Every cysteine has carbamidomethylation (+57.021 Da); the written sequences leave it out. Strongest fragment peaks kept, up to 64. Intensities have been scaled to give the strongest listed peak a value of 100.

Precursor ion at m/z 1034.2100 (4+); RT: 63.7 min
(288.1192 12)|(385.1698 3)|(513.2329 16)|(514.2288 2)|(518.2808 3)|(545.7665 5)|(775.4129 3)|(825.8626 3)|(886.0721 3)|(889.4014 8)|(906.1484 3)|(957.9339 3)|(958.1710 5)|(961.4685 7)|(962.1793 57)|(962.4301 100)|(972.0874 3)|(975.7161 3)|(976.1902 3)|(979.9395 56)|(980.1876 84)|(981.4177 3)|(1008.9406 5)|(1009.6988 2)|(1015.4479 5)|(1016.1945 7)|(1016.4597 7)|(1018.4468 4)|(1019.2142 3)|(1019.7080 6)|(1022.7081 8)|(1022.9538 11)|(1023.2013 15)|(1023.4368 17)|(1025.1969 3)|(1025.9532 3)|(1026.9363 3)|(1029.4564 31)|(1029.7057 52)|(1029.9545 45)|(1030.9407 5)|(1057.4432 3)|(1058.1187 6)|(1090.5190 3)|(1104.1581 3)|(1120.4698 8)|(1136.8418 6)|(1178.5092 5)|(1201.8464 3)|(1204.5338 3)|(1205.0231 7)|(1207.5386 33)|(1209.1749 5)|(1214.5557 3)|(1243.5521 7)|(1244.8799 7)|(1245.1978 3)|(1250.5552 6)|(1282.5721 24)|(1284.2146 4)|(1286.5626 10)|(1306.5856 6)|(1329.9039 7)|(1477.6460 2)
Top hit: TDAPQPDVKEEEEEKEEEKDKGDEEEEGEEKLEEK as its M+1 isotope (highly likely)
Modified residues: none
Elemental formula: C169H266N42O78
Monoisotopic mass: 4131.8139 Da
Bond coverage: 15 of 34
Source protein: Calnexin (CANX, P27824)
Residues: 517-551
Protein's organism: Homo sapiens
Order not shown by the fragments: T1-D2, P6-D7, V8-K15, E16-D20, K21-D23, G28-E29, E30-K31, E34-K35
Marked peaks: 288.1192 b3, 385.1698 b4, 513.2329 b5, 518.2808 y4, 545.7665 y9^2, 775.4129 y6, 886.0721 b23^3, 889.4014 y15^2, 961.4685 y8, 962.1793 y32^4, 962.4301 y32^4+i, 972.0874 b25^3, 979.9395 y33^4, 980.1876 y33^4+i, 1029.4564 precursor-18^4, 1029.7057 precursor-17^4, 1029.9545 precursor-17^4+i, 1058.1187 b27^3, 1090.5190 y9, 1136.8418 y28^3, 1178.5092 b20^2, 1204.5338 y20^2, 1207.5386 y30^3, 1243.5521 b32^3, 1282.5721 y32^3, 1286.5626 b33^3, 1477.6460 y12

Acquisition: The sample comes from Homo sapiens. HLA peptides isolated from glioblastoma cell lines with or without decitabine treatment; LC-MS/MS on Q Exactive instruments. Peptide fragmentation: HCD.